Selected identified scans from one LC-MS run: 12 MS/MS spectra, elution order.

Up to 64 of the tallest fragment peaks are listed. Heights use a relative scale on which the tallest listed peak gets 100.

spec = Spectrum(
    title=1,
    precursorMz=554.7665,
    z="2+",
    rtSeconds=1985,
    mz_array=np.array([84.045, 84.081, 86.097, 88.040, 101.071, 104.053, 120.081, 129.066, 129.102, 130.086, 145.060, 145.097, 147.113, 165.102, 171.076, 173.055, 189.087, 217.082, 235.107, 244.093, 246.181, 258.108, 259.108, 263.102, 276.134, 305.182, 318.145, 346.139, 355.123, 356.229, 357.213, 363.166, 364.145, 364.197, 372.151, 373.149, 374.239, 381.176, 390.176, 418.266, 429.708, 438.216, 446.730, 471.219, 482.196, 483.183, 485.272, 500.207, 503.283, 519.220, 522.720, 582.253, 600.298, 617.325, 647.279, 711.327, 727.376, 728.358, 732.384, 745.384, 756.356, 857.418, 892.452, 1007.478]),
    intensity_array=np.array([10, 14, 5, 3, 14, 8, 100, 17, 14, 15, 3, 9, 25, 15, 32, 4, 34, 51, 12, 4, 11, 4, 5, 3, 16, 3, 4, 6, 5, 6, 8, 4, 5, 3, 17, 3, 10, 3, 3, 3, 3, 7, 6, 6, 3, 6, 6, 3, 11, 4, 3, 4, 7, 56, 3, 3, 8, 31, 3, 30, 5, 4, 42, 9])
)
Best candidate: TDFQNEQVK
Conf.: confident, 99%
Explained peaks: [(147.113, "y1"), (246.181, "y2"), (374.239, "y3"), (503.283, "y4"), (617.325, "y5"), (745.384, "y6"), (892.452, "y7"), (446.730, "y7 2+"), (1007.478, "y8"), (217.082, "b2"), (129.102, "y1-H2O"), (130.086, "y1-NH3"), (356.229, "y3-H2O"), (357.213, "y3-NH3"), (485.272, "y4-H2O"), (600.298, "y5-NH3"), (727.376, "y6-H2O"), (728.358, "y6-NH3"), (438.216, "y7-NH3 2+"), (346.139, "b3-H2O"), (189.087, "a2"), (235.107, "int DF-CO"), (244.093, "int NE"), (258.108, "int EQ"), (263.102, "int DF"), (276.134, "int FQ"), (372.151, "int QNE"), (390.176, "int FQN"), (471.219, "int NEQV"), (500.207, "int QNEQ"), (519.220, "int FQNE"), (84.045, "Imm-E-H2O"), (84.081, "Imm-K-NH3"), (88.040, "Imm-D"), (101.071, "Imm-Q"), (120.081, "Imm-F")]

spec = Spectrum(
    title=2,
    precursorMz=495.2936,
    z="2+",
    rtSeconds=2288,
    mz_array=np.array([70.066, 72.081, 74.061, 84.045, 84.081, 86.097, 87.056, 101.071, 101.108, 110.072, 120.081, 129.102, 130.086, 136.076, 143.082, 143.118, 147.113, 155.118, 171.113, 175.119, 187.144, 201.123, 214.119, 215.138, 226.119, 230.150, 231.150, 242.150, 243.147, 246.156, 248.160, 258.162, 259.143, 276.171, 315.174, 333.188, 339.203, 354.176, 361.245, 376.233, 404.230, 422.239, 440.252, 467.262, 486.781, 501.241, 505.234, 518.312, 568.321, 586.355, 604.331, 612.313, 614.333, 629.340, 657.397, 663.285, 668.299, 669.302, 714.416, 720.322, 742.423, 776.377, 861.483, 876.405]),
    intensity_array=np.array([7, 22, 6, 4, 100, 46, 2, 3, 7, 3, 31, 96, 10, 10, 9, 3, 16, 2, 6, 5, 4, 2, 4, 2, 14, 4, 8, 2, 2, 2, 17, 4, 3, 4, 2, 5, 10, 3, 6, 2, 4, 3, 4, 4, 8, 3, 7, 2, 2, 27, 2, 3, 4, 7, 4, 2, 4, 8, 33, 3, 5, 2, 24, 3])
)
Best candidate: KFGAPQITK
Conf.: confident, 99%
Explained peaks: [(147.113, "y1"), (248.160, "y2"), (361.245, "y3"), (586.355, "y5"), (657.397, "y6"), (714.416, "y7"), (861.483, "y8"), (276.171, "b2"), (333.188, "b3"), (404.230, "b4"), (629.340, "b6"), (315.174, "b6 2+"), (742.423, "b7"), (422.239, "b8 2+"), (129.102, "y1-H2O"), (130.086, "y1-NH3"), (230.150, "y2-H2O"), (258.162, "b2-H2O"), (259.143, "b2-NH3"), (612.313, "b6-NH3"), (101.108, "a1"), (376.233, "a4"), (486.781, "prec-NH3 2+"), (187.144, "int IT-CO"), (215.138, "int IT"), (226.119, "int PQ"), (242.150, "int QI"), (339.203, "int PQI"), (354.176, "int GAPQ"), (440.252, "int PQIT"), (70.066, "Imm-P"), (74.061, "Imm-T"), (84.045, "Imm-Q-NH3"), (84.081, "Imm-K-NH3"), (86.097, "Imm-L/I"), (101.071, "Imm-Q"), (120.081, "Imm-F")]

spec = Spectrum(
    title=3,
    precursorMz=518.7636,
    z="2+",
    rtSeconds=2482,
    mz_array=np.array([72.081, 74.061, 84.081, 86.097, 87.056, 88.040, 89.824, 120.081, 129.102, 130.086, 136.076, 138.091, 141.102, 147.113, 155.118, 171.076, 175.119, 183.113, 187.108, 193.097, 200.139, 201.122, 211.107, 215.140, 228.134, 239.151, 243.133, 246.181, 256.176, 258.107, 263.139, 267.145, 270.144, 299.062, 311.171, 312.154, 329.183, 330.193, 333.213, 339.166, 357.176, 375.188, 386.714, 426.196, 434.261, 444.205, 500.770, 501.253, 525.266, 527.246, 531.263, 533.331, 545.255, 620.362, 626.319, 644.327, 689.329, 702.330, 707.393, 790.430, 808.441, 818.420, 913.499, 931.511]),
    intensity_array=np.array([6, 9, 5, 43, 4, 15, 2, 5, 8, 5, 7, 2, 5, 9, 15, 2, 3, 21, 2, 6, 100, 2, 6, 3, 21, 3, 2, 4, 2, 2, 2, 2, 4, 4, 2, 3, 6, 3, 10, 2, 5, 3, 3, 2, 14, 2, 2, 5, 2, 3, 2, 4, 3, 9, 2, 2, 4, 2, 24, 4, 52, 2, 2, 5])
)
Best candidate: LSFGTAGNNR
Conf.: probable, 90%
Explained peaks: [(175.119, "y1"), (531.263, "y5"), (689.329, "y7"), (201.122, "b2"), (183.113, "b2-H2O"), (74.061, "Imm-T"), (86.097, "Imm-L/I"), (87.056, "Imm-N"), (120.081, "Imm-F")]
Probably mixed in: NLTSSVTSVK (2+, m/z 518.29): y1 147.113, b2 228.134, y2 246.181, b3 329.183, y3 333.213, y4 434.261, y5 533.331, y6 620.362, y7 707.393, y8 808.441

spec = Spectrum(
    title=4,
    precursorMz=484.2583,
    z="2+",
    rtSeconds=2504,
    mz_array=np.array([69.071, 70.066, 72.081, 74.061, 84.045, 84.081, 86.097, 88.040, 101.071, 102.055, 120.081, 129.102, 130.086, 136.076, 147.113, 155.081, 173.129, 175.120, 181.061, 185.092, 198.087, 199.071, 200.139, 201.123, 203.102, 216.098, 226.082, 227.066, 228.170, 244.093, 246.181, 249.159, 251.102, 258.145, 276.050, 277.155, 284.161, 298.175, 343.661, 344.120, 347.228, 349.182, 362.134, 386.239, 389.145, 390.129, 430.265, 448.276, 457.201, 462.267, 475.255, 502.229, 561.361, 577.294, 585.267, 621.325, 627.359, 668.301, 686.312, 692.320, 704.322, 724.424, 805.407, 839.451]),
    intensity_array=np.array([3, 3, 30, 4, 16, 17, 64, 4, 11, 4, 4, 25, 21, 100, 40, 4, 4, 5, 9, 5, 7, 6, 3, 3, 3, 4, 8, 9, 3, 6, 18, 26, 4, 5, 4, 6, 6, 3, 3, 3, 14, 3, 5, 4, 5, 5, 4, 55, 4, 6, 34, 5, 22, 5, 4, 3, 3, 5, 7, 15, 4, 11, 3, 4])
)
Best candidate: QDYITTVK
Conf.: confident, 99%
Explained peaks: [(147.113, "y1"), (246.181, "y2"), (347.228, "y3"), (448.276, "y4"), (561.361, "y5"), (724.424, "y6"), (839.451, "y7"), (244.093, "b2"), (129.102, "y1-H2O"), (130.086, "y1-NH3"), (228.170, "y2-H2O"), (430.265, "y4-H2O"), (226.082, "b2-H2O"), (227.066, "b2-NH3"), (389.145, "b3-H2O"), (390.129, "b3-NH3"), (502.229, "b4-H2O"), (704.322, "b6-H2O"), (101.071, "a1"), (216.098, "a2"), (475.255, "prec-H2O 2+"), (173.129, "int TV-CO"), (185.092, "int TT-H2O"), (201.123, "int TV"), (203.102, "int TT"), (249.159, "int YI-CO"), (277.155, "int YI"), (72.081, "Imm-V"), (74.061, "Imm-T"), (84.045, "Imm-Q-NH3"), (84.081, "Imm-K-NH3"), (86.097, "Imm-L/I"), (88.040, "Imm-D"), (136.076, "Imm-Y")]

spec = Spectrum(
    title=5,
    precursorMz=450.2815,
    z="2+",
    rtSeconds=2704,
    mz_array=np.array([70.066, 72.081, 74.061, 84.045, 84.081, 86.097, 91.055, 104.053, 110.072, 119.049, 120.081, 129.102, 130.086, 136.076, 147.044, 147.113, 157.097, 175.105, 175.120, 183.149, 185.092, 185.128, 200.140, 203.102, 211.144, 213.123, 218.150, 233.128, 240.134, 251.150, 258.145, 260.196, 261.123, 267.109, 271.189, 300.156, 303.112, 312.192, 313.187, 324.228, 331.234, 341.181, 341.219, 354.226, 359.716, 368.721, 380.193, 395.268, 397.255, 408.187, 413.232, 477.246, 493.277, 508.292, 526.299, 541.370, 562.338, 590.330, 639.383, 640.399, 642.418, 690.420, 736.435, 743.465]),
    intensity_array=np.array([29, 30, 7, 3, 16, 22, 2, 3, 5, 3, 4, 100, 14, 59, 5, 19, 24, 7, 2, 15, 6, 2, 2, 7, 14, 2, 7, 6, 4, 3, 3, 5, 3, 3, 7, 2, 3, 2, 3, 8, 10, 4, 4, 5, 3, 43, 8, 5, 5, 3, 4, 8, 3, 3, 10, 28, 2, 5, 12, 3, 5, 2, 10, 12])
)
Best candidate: GVTTPIIAK
Conf.: confident, 99%
Explained peaks: [(147.113, "y1"), (218.150, "y2"), (331.234, "y3"), (541.370, "y5"), (271.189, "y5 2+"), (642.418, "y6"), (743.465, "y7"), (157.097, "b2"), (258.145, "b3"), (130.086, "y1-NH3"), (200.140, "y2-H2O"), (240.134, "b3-H2O"), (341.181, "b4-H2O"), (129.102, "a2"), (183.149, "int PI-CO"), (185.092, "int TT-H2O"), (185.128, "int IA"), (203.102, "int TT"), (211.144, "int PI"), (300.156, "int TTP"), (312.192, "int TPI"), (324.228, "int PII"), (395.268, "int PIIA"), (70.066, "Imm-P"), (72.081, "Imm-V"), (74.061, "Imm-T"), (84.081, "Imm-K-NH3"), (86.097, "Imm-L/I")]

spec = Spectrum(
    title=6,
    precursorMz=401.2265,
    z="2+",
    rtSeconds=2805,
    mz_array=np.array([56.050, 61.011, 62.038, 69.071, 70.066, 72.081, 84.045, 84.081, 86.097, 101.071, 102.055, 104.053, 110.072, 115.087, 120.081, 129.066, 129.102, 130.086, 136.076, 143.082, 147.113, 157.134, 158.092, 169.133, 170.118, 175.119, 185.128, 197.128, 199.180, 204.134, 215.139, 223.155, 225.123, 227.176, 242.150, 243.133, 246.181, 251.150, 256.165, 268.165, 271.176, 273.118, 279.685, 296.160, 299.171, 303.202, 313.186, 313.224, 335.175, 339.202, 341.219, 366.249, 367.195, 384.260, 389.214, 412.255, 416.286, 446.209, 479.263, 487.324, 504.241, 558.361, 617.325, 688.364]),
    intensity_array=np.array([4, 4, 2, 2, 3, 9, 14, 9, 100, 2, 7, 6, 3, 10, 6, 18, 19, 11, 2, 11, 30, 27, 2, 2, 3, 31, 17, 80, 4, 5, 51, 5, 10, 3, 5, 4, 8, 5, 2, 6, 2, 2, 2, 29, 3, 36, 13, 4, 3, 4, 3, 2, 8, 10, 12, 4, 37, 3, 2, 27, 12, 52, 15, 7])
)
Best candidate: LALDVDR
Conf.: probable, 95%
Explained peaks: [(175.119, "y1"), (389.214, "y3"), (504.241, "y4"), (617.325, "y5"), (688.364, "y6"), (185.128, "b2"), (158.092, "y1-NH3"), (273.118, "y2-NH3"), (157.134, "a2"), (72.081, "Imm-V"), (86.097, "Imm-L/I")]
Probably mixed in: EIAALGVK (2+, m/z 400.75): y1 147.113, b2 243.133, y2 246.181, y3 303.202, y4 416.286, y5 487.324, y6 558.361

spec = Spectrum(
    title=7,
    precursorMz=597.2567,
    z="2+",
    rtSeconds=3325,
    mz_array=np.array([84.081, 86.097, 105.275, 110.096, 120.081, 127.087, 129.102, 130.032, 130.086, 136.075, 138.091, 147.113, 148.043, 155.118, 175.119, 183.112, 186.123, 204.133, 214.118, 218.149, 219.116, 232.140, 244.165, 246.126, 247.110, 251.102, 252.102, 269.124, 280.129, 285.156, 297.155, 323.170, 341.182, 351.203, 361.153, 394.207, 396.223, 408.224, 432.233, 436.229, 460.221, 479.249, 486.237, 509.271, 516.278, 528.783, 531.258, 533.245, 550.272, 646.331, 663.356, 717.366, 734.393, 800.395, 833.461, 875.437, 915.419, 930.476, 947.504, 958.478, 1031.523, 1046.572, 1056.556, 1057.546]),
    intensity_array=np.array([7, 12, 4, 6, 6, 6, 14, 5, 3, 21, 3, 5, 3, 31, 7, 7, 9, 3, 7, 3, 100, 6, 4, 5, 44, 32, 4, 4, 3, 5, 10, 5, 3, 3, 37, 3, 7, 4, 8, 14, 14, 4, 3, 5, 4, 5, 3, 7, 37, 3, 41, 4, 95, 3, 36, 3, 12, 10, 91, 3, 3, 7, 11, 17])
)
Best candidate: DYDGSFTGFGK
Conf.: probable, 90%
Explained peaks: [(147.113, "y1"), (204.133, "y2"), (351.203, "y3"), (408.224, "y4"), (509.271, "y5"), (800.395, "y8"), (915.419, "y9"), (129.102, "y1-H2O"), (130.086, "y1-NH3"), (186.123, "y2-H2O"), (251.102, "a2"), (84.081, "Imm-K-NH3"), (120.081, "Imm-F"), (136.075, "Imm-Y")]
Probably mixed in: M(ox)VNVAINGFGR (2+, m/z 597.31): y1 175.119, y2 232.140, b2 247.110, b3 361.153, y4 436.229, b4 460.221, b5 531.258, y5 550.272, y6 663.356, y7 734.393, y8 833.461, y9 947.504, y10 1046.572

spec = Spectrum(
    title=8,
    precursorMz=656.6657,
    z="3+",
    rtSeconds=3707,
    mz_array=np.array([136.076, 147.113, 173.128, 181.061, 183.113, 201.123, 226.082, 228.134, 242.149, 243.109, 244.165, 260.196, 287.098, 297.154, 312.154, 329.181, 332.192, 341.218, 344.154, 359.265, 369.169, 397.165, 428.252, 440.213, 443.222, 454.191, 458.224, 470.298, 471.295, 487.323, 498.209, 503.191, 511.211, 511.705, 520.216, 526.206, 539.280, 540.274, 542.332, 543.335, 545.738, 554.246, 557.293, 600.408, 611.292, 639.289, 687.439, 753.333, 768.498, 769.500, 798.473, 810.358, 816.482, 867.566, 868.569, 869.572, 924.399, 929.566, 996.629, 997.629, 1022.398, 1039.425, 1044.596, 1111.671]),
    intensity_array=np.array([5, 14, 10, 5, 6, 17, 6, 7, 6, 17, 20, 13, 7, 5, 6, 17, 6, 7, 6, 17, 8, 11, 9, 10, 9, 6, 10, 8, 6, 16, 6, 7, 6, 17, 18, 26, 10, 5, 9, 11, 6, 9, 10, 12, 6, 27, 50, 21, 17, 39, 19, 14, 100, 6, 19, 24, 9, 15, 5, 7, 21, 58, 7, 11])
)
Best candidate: AGMHELNGNDIESIQVLK
Conf.: confident, 99%
Explained peaks: [(147.113, "y1"), (260.196, "y2"), (359.265, "y3"), (487.323, "y4"), (244.165, "y4 2+"), (600.408, "y5"), (687.439, "y6"), (816.482, "y7"), (929.566, "y8"), (1044.596, "y9"), (397.165, "b4"), (526.206, "b5"), (639.289, "b6"), (753.333, "b7"), (810.358, "b8"), (924.399, "b9"), (1039.425, "b10"), (520.216, "b10 2+"), (470.298, "y4-NH3"), (798.473, "y7-H2O"), (454.191, "b9-NH3 2+"), (1022.398, "b10-NH3"), (511.211, "b10-H2O 2+"), (511.705, "b10-NH3 2+"), (369.169, "a4"), (498.209, "a5"), (228.134, "int LN"), (242.149, "int IQ"), (287.098, "int GND"), (329.181, "int SIQ"), (341.218, "int IQV"), (428.252, "int SIQV"), (458.224, "int ESIQ")]
Probably mixed in: VTNQVILANLPK (2+, m/z 655.39): b2 201.123, b4 443.222, y4 471.295, y5 542.332, y7 768.498, y8 867.566

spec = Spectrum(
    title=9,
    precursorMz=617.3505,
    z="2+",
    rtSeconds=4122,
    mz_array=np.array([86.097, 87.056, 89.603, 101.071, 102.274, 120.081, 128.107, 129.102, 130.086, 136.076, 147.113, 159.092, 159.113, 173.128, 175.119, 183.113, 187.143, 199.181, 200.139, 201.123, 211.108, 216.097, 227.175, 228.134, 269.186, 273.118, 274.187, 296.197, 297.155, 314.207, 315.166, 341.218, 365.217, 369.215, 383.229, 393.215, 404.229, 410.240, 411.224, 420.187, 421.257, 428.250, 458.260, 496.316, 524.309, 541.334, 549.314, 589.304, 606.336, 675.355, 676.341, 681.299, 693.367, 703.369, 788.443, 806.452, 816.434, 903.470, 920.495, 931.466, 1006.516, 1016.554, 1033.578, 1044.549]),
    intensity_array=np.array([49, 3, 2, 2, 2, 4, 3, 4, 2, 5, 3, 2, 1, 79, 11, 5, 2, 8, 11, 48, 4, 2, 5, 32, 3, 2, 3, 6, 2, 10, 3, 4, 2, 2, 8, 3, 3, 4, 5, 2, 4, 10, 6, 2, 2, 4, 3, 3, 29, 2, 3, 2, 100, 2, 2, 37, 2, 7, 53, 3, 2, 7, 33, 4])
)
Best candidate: SILNISGQFVR
Conf.: confident, 99%
Explained peaks: [(175.119, "y1"), (274.187, "y2"), (421.257, "y3"), (549.314, "y4"), (606.336, "y5"), (693.367, "y6"), (806.452, "y7"), (920.495, "y8"), (1033.578, "y9"), (201.123, "b2"), (314.207, "b3"), (428.250, "b4"), (541.334, "b5"), (404.229, "y3-NH3"), (589.304, "y5-NH3"), (675.355, "y6-H2O"), (676.341, "y6-NH3"), (788.443, "y7-H2O"), (903.470, "y8-NH3"), (1016.554, "y9-NH3"), (183.113, "b2-H2O"), (296.197, "b3-H2O"), (410.240, "b4-H2O"), (411.224, "b4-NH3"), (524.309, "b5-NH3"), (173.128, "a2"), (199.181, "int IL-CO"), (200.139, "int LN-CO"), (227.175, "int IL"), (228.134, "int LN"), (273.118, "int SGQ"), (297.155, "int NIS-H2O"), (315.166, "int NIS"), (341.218, "int ILN"), (420.187, "int SGQF"), (86.097, "Imm-L/I"), (87.056, "Imm-N"), (101.071, "Imm-Q"), (120.081, "Imm-F")]

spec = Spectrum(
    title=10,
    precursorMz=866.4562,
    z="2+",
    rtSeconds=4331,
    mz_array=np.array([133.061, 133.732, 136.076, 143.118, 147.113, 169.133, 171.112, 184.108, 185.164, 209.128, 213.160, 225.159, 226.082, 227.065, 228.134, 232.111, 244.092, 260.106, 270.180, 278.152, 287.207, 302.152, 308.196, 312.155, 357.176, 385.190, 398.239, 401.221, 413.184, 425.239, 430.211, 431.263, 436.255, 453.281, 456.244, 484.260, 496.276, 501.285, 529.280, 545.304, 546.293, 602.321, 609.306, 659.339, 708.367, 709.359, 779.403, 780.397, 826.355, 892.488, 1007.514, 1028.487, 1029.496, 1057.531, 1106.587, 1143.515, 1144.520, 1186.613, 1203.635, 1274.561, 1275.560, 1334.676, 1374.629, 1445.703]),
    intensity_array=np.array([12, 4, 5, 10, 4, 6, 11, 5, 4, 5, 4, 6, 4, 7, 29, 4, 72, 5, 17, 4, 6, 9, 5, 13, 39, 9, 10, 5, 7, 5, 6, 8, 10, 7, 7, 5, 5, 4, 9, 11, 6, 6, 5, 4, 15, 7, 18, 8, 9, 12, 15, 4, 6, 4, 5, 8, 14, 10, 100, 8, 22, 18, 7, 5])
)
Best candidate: GLVQMPVDIAYNGNLK
Conf.: confident, 99%
Explained peaks: [(147.113, "y1"), (431.263, "y4"), (545.304, "y5"), (708.367, "y6"), (779.403, "y7"), (892.488, "y8"), (1007.514, "y9"), (1106.587, "y10"), (1203.635, "y11"), (602.321, "y11 2+"), (1334.676, "y12"), (171.112, "b2"), (270.180, "b3"), (398.239, "b4"), (529.280, "b5"), (1186.613, "y11-NH3"), (1445.703, "y13-NH3"), (609.306, "b6-NH3"), (143.118, "a2"), (501.285, "a5"), (185.164, "int LV-CO"), (213.160, "int LV"), (228.134, "int VQ"), (232.111, "int QM-CO"), (260.106, "int QM"), (312.155, "int PVD"), (425.239, "int PVDI"), (496.276, "int PVDIA"), (659.339, "int PVDIAY"), (136.076, "Imm-Y")]

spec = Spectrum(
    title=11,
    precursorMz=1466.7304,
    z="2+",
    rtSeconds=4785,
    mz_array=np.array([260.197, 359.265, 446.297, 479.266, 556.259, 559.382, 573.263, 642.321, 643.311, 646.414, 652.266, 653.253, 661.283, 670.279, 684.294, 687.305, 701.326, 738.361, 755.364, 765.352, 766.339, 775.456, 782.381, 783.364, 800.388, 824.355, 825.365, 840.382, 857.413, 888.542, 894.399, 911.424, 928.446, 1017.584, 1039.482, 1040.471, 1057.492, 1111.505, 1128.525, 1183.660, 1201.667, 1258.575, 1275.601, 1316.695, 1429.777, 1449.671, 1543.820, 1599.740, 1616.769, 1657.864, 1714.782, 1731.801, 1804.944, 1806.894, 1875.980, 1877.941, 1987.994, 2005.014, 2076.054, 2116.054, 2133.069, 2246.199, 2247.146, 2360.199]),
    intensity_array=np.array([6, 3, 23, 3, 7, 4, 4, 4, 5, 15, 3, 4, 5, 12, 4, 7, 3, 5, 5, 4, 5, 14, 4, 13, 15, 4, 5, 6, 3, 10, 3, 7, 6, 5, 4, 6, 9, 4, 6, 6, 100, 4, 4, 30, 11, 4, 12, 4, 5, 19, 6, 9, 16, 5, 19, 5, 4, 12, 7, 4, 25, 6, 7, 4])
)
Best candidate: VGNSSQNLGAEAFNNLDPSEIESISVLK
Conf.: confident, 98%
Explained peaks: [(260.197, "y2"), (359.265, "y3"), (446.297, "y4"), (559.382, "y5"), (646.414, "y6"), (775.456, "y7"), (888.542, "y8"), (1017.584, "y9"), (1201.667, "y11"), (1316.695, "y12"), (1429.777, "y13"), (1543.820, "y14"), (1657.864, "y15"), (1804.944, "y16"), (1875.980, "y17"), (2005.014, "y18"), (2076.054, "y19"), (2133.069, "y20"), (2360.199, "y22"), (573.263, "b6"), (687.305, "b7"), (800.388, "b8"), (857.413, "b9"), (928.446, "b10"), (1057.492, "b11"), (1128.525, "b12"), (1275.601, "b13"), (1616.769, "b16"), (1731.801, "b17"), (1183.660, "y11-H2O"), (1987.994, "y18-NH3"), (2116.054, "y20-NH3"), (670.279, "b7-NH3"), (782.381, "b8-H2O"), (783.364, "b8-NH3"), (840.382, "b9-NH3"), (911.424, "b10-NH3"), (1039.482, "b11-H2O"), (1040.471, "b11-NH3"), (1111.505, "b12-NH3"), (1258.575, "b13-NH3"), (1599.740, "b16-NH3"), (1714.782, "b17-NH3"), (556.259, "int PSEIE")]

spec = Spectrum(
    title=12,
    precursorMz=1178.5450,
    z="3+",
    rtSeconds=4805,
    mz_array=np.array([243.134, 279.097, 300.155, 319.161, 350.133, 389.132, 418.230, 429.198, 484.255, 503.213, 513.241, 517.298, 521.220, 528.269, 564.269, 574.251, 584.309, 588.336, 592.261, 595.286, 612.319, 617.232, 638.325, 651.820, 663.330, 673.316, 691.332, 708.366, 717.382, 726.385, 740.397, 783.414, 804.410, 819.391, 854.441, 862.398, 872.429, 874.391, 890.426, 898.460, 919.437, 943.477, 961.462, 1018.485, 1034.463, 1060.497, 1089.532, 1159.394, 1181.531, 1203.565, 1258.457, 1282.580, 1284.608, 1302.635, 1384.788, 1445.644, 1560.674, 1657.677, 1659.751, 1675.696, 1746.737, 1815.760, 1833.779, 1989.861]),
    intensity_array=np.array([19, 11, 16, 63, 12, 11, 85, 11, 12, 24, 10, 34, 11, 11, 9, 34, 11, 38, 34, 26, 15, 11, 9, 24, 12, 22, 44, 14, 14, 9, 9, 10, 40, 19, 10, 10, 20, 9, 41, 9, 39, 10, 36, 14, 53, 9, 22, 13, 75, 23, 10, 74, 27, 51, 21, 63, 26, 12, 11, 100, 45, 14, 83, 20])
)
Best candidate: ELYDAVQAAGANVLEGVSADDYTFDDSEAVVDGK
Conf.: confident, 99%
Explained peaks: [(319.161, "y3"), (418.230, "y4"), (517.298, "y5"), (588.336, "y6"), (717.382, "y7"), (804.410, "y8"), (919.437, "y9"), (1034.463, "y10"), (1181.531, "y11"), (1282.580, "y12"), (1445.644, "y13"), (1560.674, "y14"), (1675.696, "y15"), (1746.737, "y16"), (1833.779, "y17"), (1989.861, "y19"), (243.134, "b2"), (521.220, "b4"), (592.261, "b5"), (691.332, "b6"), (819.391, "b7"), (890.426, "b8"), (961.462, "b9"), (1018.485, "b10"), (1203.565, "b12"), (1302.635, "b13"), (1657.677, "y15-H2O"), (1815.760, "y17-H2O"), (503.213, "b4-H2O"), (574.251, "b5-H2O"), (673.316, "b6-H2O"), (564.269, "a5"), (279.097, "int YD"), (300.155, "int LEG"), (350.133, "int YDA"), (389.132, "int SADD")]

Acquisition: Origin (species): Segatella baroniae B14. Conditions of this sample: strain: B14; material: cells; medium: M2-B. The enzyme used for digestion was trypsin. MS instrument: Q Exactive HF | fragmentation: HCD.